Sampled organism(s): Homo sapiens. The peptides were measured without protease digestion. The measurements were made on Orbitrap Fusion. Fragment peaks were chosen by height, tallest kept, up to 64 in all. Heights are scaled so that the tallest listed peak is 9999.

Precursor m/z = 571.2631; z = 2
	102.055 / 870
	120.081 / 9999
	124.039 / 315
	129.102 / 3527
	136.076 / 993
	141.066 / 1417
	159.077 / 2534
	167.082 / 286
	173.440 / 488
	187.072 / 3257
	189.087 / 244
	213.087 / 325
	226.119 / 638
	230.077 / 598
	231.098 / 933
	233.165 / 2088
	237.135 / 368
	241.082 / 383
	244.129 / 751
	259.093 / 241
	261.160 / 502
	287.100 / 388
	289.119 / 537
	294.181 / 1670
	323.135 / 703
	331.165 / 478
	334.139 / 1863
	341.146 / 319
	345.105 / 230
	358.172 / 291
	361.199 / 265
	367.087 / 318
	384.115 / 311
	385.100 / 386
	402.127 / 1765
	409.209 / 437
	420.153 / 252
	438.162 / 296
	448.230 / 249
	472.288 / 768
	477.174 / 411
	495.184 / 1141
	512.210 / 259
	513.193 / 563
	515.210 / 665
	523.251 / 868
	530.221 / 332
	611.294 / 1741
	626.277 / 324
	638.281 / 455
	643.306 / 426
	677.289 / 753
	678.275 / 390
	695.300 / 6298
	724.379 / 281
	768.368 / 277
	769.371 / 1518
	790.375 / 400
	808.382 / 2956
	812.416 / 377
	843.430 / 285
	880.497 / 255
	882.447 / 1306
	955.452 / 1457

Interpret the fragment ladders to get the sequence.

In neutral form, the 2+ precursor at m/z 571.2631 has a mass of 1140.512 Da.

From the C-terminus, the y series, with water plus one proton (19.018) as its origin:
y2 294.181: +275.163 = a gap that could be F + K
y3 409.209: +115.028 = D
y4 523.251: +114.042 = N
y5 638.281: +115.030 = D
y6 695.300: +57.019 = G
y7 808.382: +113.082 = L/I
y8 955.452: +147.070 = F
Step from the last y ion to MH+: 186.07 = a gap that could be W, or A + D, or E + G

The b ladder begins at 1.007 (a proton) and is read from the N-terminus:
b? 187.072: +186.065 = a gap that could be W, or A + D, or E + G
b? 334.139: +147.067 = F

Partial sequence: <186.065>FLGDND<275.163>. Read L as L or I.

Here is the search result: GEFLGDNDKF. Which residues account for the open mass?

186.065 = GE (calculated 186.064)
275.163 = KF (calculated 275.163)
Total: 1140.509 Da calculated, 1140.512 Da from the precursor.

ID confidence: near certain
Annotated peaks: imm(E) (102.055); imm(F) (120.081); a2 (159.077); b2 (187.072); int. DN (230.077); int. FL-CO (233.165); int. DK (244.129); int. FL (261.160); int. GDN (287.100); y2 (294.181); b3 (334.139); int. DND (345.105); int. NDK (358.172); int. GDND (402.127); y3 (409.209); y4 (523.251); y5 (638.281); y6-H2O (677.289); y6-NH3 (678.275); y6 (695.300); y7-H2O (790.375); y7 (808.382); y8 (955.452)